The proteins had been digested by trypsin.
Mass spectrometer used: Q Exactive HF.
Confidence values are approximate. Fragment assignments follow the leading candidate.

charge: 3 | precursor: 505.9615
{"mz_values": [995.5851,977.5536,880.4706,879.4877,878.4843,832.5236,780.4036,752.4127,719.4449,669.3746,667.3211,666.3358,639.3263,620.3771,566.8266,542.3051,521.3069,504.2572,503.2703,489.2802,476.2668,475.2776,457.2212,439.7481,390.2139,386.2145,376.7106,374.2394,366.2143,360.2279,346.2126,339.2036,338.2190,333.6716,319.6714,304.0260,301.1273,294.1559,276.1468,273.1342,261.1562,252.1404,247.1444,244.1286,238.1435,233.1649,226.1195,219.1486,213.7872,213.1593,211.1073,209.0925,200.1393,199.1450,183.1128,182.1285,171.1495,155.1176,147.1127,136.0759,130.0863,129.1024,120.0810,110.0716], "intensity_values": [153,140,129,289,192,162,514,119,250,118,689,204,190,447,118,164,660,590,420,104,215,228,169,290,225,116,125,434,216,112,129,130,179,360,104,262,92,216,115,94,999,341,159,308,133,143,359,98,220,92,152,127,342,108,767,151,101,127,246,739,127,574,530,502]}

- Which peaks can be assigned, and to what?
  y1 +K: 147.1127
y2 +N: 261.1562
y3 +L: 374.2394
y4 +F: 521.3069
y5 +V: 620.3771
y6 +V: 719.4449
y6++: 360.2279
y7 +I: 832.5236
y9++ +HY: 566.8266
y1-H2O: 129.1024
y1-NH3: 130.0863
y2-NH3: 244.1286
b2-NH3: 211.1073
b4-H2O: 366.2143
b5-H2O: 503.2703
b5-NH3: 504.2572
b5-H2O++: 252.1404
b6-H2O: 666.3358
b6-NH3: 667.3211
b6-H2O++: 333.6716
b7-NH3: 780.4036
b7-H2O++: 390.2139
b8-H2O: 878.4843
b8-H2O++: 439.7481
b9-H2O: 977.5536
b9-H2O++: 489.2802
a2: 200.1393
internal VV-CO: 171.1495
internal VV: 199.1450
internal IV: 213.1593
internal VF-CO: 219.1486
internal VF: 247.1444
internal HY-CO: 273.1342
internal GVH: 294.1559
internal HY: 301.1273
internal VVF: 346.2126
internal GVHY: 457.2212
immonium H: 110.0716
immonium F: 120.0810
immonium Y: 136.0759

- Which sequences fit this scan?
  #1 QVGVHYIVVFLNK [99%]

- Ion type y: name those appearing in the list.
  y1, y2, y3, y4, y5, y6, y7 and y9.

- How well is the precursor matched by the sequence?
  Error +1.1 ppm vs. calculated m/z 505.9609.

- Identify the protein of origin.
  Elongation factor Tu (tuf, A0AAI8QHM7), residues 125 to 137.